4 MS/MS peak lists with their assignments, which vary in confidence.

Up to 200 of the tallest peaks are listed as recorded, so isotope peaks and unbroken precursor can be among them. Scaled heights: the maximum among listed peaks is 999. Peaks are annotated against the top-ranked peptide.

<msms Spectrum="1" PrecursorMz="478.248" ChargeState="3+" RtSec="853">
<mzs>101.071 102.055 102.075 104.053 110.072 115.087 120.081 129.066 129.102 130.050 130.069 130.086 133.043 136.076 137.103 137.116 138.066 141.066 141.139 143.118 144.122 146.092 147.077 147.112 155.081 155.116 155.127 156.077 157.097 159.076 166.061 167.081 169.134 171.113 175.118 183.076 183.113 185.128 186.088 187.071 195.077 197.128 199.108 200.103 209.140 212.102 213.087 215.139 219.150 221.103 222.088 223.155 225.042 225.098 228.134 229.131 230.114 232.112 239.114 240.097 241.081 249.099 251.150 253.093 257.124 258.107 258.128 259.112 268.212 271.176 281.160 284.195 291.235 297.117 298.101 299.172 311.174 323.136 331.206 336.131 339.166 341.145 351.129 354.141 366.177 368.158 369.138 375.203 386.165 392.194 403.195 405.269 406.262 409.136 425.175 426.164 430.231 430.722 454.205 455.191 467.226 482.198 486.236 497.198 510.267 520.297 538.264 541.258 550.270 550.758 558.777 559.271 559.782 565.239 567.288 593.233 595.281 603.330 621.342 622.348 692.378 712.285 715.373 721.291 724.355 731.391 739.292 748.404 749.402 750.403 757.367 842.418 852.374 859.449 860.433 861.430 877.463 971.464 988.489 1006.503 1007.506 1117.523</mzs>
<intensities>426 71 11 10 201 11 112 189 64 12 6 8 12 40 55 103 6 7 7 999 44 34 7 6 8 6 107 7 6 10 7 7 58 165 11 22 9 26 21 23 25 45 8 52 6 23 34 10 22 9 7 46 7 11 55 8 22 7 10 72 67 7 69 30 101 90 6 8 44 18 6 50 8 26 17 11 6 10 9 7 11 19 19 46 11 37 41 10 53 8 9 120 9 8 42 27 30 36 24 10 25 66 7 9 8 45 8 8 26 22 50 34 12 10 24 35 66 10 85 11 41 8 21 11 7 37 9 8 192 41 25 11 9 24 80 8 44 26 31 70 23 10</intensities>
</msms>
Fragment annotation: y1 +K(+8.01) (155.127) | y2 +I (268.212) | y3 +H (405.269) | y4 +D (520.297) | y5 +T (621.342) | y5^2 (311.174) | y6 +A (692.378) | y7 +G (749.402) | y7^2 (375.203) | y8 +Q (877.463) | y9 +E (1006.503) | b2 +GL (171.113) | b3 +G (228.134) | b4 +A (299.172) | y1-H2O (137.116) | y5-H2O (603.330) | y7-H2O (731.391) | y8-H2O (859.449) | y8-NH3 (860.433) | y8-H2O^2 (430.231) | y8-NH3^2 (430.722) | y9-H2O (988.489) | y10-NH3 (1117.523) | y10-H2O^2 (558.777) | y10-NH3^2 (559.271) | b4-H2O (281.160) | b6-H2O (538.264) | a2 (143.118) | a4 (271.176) | internal-GA (129.066) | internal-QG (186.088) | internal-AQ (200.103) | internal-GAT-H2O (212.102) | internal-HI-CO (223.155) | internal-DH-CO (225.098) | internal-GAT (230.114) | internal-QE-H2O (240.097) | internal-HI (251.150) | internal-DH (253.093) | internal-GAQ (257.124) | internal-QE (258.107) | internal-TDH-H2O (336.131) | internal-TDH (354.141) | internal-DHI (366.177) | internal-QEQ-H2O (368.158) | internal-QEQ (386.165) | internal-ATDH (425.175) | internal-TDHI (467.226) | imm(Q) (101.071) | imm(E) (102.055) | imm(H) (110.072) | imm(Q) iso1 (102.075) | internal-GA iso1 (130.069) | a2 iso1 (144.122) | internal-GAQ iso1 (258.128) | internal-QE iso1 (259.112) | y5 iso1 (622.348) | y7 iso1 (750.403) | y8-NH3 iso1 (861.430) | y9 iso1 (1007.506)
Peptide: GLGAQEQGATDHIK(+8.01) (confident, 99%)
Formula: C53[13C]6H97N17[15N]2O22

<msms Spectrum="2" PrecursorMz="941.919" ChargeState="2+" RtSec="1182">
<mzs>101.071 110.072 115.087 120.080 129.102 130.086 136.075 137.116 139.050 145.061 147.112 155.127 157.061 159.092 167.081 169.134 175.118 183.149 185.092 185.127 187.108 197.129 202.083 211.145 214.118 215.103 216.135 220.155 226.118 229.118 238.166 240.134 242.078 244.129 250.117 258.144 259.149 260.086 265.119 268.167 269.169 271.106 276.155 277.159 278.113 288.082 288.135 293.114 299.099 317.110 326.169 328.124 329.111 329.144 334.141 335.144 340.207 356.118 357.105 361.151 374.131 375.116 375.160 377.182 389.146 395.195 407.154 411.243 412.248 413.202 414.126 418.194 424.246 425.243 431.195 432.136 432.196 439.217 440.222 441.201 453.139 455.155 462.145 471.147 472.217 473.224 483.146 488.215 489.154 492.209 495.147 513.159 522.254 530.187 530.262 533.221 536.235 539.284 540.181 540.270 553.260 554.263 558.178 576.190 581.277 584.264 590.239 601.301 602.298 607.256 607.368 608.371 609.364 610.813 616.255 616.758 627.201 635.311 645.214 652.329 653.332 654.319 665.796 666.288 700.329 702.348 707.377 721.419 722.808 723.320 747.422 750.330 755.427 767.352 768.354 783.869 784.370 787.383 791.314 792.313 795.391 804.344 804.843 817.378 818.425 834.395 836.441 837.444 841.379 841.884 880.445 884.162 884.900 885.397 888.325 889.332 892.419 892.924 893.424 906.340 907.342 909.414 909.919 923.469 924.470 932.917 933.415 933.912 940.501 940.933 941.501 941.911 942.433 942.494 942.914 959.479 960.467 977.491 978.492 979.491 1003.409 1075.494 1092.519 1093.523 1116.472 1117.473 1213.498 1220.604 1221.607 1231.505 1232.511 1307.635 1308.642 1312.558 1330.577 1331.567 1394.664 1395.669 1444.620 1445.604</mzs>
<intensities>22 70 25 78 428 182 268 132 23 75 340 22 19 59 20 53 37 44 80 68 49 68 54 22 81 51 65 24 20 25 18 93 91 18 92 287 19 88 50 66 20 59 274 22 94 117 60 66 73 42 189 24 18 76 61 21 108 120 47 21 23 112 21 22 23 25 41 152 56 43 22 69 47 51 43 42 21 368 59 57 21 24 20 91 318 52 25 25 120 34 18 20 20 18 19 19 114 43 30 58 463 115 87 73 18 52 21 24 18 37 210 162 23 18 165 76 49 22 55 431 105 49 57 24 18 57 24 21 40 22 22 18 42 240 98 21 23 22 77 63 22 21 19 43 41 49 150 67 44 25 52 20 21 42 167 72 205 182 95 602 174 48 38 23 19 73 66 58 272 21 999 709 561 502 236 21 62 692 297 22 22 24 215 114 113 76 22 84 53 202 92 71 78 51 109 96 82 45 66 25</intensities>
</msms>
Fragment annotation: y1 +K (147.112) | y2 +E (276.155) | y3 +Y (439.217) | y4 +N (553.260) | y5 +V (652.329) | y6 +D (767.352) | y7 +I (880.445) | y8 +P (977.491) | y9 +D (1092.519) | y10 +K (1220.604) | y10^2 (610.813) | y11 +S (1307.635) | y11^2 (654.319) | y12 +S (1394.664) | y13^2 +D(+57.02) (783.869) | y14^2 +D (841.379) | y15^2 +S (884.900) | b3 +GGS (202.083) | b4 +D (317.110) | b5 +D(+57.02) (489.154) | b6 +S (576.190) | b8 +SK (791.314) | b9 +D (906.340) | b10 +P (1003.409) | b11 +I (1116.472) | b12 +D (1231.505) | b12^2 (616.255) | b13 +V (1330.577) | b13^2 (665.796) | b14 +N (1444.620) | b14^2 (722.808) | b15^2 +Y (804.344) | y1-H2O (129.102) | y1-NH3 (130.086) | y2-H2O (258.144) | y4-NH3 (536.235) | y5-NH3 (635.311) | y6-NH3 (750.330) | y8-H2O (959.479) | y8-NH3 (960.467) | y9-NH3 (1075.494) | b4-H2O (299.099) | b5-H2O (471.147) | b6-H2O (558.178) | b7-H2O (645.214) | b9-H2O (888.325) | b12-H2O (1213.498) | b12-H2O^2 (607.256) | b13-H2O (1312.558) | prec-H2O^2 (932.917) | prec^2 (941.911) | internal-GS (145.061) | internal-PI-CO (183.149) | internal-DV-CO (187.108) | internal-PI (211.145) | internal-VN (214.118) | internal-DV (215.103) | internal-SK (216.135) | internal-ID (229.118) | internal-D(+57.02)S-H2O (242.078) | internal-KD (244.129) | internal-NY-CO (250.117) | internal-D(+57.02)S (260.086) | internal-YE-CO (265.119) | internal-NY (278.113) | internal-DD(+57.02) (288.082) | internal-YE (293.114) | internal-DPI (326.169) | internal-DVN (329.144) | internal-SDD(+57.02)-H2O (357.105) | internal-SDD(+57.02) (375.116) | internal-VNY (377.182) | internal-NYE-H2O (389.146) | internal-NYE (407.154) | internal-SSKD (418.194) | internal-GSDD(+57.02) (432.136) | internal-SDD(+57.02)S (462.145) | internal-DVNY (492.209) | internal-PIDVN (539.284) | internal-PIDVNY (702.348) | imm(Y) (136.075) | y2-H2O iso1 (259.149) | y2 iso1 (277.159) | y3 iso1 (440.222) | y4 iso1 (554.263) | b12^2 iso1 (616.758) | y5 iso1 (653.332) | y6 iso1 (768.354) | y13^2 iso1 (784.370) | b8 iso1 (792.313) | b15^2 iso1 (804.843) | y14^2 iso1 (841.884) | y15^2 iso1 (885.397) | b9-H2O iso1 (889.332) | b9 iso1 (907.342) | prec-H2O^2 iso1 (933.415) | prec-H2O^2 iso2 (933.912) | y8 iso1 (978.492) | y8 iso2 (979.491) | y9 iso1 (1093.523) | b11 iso1 (1117.473) | y10 iso1 (1221.607) | b12 iso1 (1232.511) | y11 iso1 (1308.642) | y12 iso1 (1395.669)
Peptide: GGSDD(+57.02)SSKDPIDVNYEK (possible, 50%); else GGSD(+57.02)DSSKDPIDVNYEK (unlikely, 25%)

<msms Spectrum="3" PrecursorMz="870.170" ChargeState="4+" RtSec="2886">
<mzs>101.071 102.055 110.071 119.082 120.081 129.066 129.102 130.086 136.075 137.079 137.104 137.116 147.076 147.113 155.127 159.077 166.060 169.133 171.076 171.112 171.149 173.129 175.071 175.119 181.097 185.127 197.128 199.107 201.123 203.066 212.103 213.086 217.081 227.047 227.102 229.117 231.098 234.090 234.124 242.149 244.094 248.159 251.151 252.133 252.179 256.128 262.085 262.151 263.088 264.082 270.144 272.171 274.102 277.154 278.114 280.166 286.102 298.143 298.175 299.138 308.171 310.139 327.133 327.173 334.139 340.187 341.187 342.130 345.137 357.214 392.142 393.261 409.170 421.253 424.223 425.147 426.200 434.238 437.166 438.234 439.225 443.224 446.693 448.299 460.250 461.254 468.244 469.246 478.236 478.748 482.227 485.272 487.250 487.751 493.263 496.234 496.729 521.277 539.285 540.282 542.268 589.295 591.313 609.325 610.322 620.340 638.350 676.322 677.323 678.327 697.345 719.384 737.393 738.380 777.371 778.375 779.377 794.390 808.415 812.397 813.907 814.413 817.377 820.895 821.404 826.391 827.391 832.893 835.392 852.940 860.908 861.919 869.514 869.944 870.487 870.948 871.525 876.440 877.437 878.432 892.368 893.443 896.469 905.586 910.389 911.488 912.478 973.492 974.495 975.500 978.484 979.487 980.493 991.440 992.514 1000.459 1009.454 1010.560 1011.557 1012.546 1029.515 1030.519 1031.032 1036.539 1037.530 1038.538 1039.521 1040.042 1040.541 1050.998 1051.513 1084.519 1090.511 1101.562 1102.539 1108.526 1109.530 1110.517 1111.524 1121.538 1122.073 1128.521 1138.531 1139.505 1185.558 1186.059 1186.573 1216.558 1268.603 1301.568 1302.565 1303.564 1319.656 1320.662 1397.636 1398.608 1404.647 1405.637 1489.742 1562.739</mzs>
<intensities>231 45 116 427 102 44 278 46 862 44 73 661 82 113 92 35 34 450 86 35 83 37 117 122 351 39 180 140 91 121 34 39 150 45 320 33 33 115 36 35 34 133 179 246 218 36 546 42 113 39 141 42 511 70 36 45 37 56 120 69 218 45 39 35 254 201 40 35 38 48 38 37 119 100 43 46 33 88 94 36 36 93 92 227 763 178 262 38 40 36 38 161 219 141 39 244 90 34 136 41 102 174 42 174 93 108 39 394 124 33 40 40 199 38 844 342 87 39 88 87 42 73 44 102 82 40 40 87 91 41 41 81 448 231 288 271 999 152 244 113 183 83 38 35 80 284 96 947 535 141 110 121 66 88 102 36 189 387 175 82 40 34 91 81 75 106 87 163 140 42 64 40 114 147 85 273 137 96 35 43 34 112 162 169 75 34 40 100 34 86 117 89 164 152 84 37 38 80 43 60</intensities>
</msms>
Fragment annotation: y1 +R (175.119) | y2 +S (262.151) | y4 +PT (460.250) | y5 +E (589.295) | y6 +S (676.322) | y7 +T (777.371) | y8 +V (876.440) | y9 +P (973.492) | y9^2 (487.250) | y10 +Q (1101.562) | y13 +STD (1404.647) | y15 +SA (1562.739) | y16^2 +A (817.377) | y20^2 (1050.998) | b2 +SS (175.071) | b8 (910.389) | b9 +V (1009.454) | b10 +V (1108.526) | y4-NH3 (443.224) | y10-NH3 (1084.519) | y10-H2O^2 (542.268) | y22-NH3^2 (1128.521) | y29-H3PO4^2 (1489.742) | b3-H2O (256.128) | b5-H3PO4 (485.272) | b8-H2O^2 (446.693) | b9-H3PO4 (911.488) | b9-H2O (991.440) | b10-H3PO4 (1010.560) | b10-H2O (1090.511) | a2 (147.076) | internal-PTA-H2O (252.133) | internal-PTA (270.144) | internal-VPT-H2O (280.166) | internal-VPT (298.175) | internal-PEL (340.187) | internal-TDQ (345.137) | internal-PELQ (468.244) | internal-PELQA (539.285) | internal-PTAPEL (609.325) | imm(Q) (101.071) | imm(E) (102.055) | internal-PEL iso1 (341.187) | y4 iso1 (461.254) | internal-PELQ iso1 (469.246) | y9^2 iso1 (487.751) | y6 iso1 (677.323) | y6 iso2 (678.327) | y7 iso1 (778.375) | y7 iso2 (779.377) | y9 iso1 (974.495) | y9 iso2 (975.500) | b10-H3PO4 iso1 (1011.557) | b10 iso1 (1109.530)
Peptide: SSVKT(+79.97)PETVVPTAPELQASASTDQPVTSEPTSR (likely, 75%); else SS(+79.97)VKTPETVVPTAPELQASASTDQPVTSEPTSR (unlikely, 5%)

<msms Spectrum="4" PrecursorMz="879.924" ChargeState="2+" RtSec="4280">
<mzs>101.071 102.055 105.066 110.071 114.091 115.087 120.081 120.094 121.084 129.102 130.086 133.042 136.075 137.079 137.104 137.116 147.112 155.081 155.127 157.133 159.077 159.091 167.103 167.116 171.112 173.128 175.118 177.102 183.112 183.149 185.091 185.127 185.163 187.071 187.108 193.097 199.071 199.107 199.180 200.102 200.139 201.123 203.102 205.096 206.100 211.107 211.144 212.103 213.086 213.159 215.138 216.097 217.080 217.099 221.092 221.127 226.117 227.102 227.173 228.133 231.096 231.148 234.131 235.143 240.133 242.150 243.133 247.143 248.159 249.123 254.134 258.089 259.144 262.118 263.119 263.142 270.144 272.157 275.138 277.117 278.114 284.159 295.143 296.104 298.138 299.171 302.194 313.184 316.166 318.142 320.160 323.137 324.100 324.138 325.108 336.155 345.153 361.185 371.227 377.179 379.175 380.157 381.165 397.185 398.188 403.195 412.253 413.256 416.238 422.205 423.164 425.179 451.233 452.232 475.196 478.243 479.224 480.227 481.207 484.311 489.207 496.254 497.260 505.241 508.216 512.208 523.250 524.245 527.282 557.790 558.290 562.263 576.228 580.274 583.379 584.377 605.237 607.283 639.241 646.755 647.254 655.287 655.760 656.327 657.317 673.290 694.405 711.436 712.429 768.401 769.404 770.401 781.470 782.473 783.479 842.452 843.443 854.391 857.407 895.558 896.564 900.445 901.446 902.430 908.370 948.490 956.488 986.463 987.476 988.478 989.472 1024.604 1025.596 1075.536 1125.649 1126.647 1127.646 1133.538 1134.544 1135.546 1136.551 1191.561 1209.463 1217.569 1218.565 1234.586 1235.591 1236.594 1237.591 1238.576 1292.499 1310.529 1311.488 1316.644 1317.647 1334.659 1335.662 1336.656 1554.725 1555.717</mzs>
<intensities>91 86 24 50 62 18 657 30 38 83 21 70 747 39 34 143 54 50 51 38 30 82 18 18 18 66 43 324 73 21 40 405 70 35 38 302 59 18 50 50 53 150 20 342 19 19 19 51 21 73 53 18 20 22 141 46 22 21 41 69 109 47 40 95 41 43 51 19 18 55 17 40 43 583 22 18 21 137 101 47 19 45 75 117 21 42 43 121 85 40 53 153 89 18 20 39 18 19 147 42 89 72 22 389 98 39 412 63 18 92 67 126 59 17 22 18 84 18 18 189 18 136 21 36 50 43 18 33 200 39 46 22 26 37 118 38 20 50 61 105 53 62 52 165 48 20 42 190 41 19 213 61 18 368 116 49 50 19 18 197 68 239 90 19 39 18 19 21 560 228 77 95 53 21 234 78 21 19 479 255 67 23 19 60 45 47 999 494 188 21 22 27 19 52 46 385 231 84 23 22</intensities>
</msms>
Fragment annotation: y1 +R(+10.01) (185.127) | y2 +Q (313.184) | y3 +V (412.253) | y4 +D (527.282) | y5 +E (656.327) | y6 +L (769.404) | y7 +M (900.445) | y8 +S (987.476) | y9 +F (1134.544) | y10 +T (1235.591) | y11 +V (1334.659) | b2 +GF (205.096) | b3 +G (262.118) | b4 +Y (425.179) | b5 +V (524.245) | y1-H2O (167.116) | y11-H2O (1316.644) | b6-H2O (607.283) | a2 (177.102) | a4 (397.185) | a5 (496.254) | internal-VT-CO (173.128) | internal-VT-H2O (183.112) | internal-GY-CO (193.097) | internal-VQ-CO (200.139) | internal-VT (201.123) | internal-LE-CO (215.138) | internal-GY (221.092) | internal-TF-CO (221.127) | internal-VQ (228.133) | internal-LE (243.133) | internal-TF (249.123) | internal-TFS-H2O (318.142) | internal-GYV (320.160) | internal-TFS (336.155) | imm(Q) (101.071) | imm(E) (102.055) | imm(F) (120.081) | imm(Y) (136.075) | imm(F) iso1 (121.084) | imm(Y) iso1 (137.079) | b2 iso1 (206.100) | b3 iso1 (263.119) | a4 iso1 (398.188) | y3 iso1 (413.256) | a5 iso1 (497.260) | y6 iso1 (770.401) | y7 iso1 (901.446) | y8 iso1 (988.478) | y9 iso1 (1135.546) | y9 iso2 (1136.551) | y10 iso1 (1236.594) | y10 iso2 (1237.591) | y11-H2O iso1 (1317.647) | y11 iso1 (1335.662) | y11 iso2 (1336.656)
Peptide: GFGYVTFSMLEDVQR(+10.01) (confident, 99%)
Formula: C73[13C]6H117N15[15N]4O24S

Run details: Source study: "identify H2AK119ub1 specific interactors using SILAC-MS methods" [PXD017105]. The sample material stems from Homo sapiens. Proteolysis: trypsin. How were the spectra acquired? On Q Exactive, using HCD.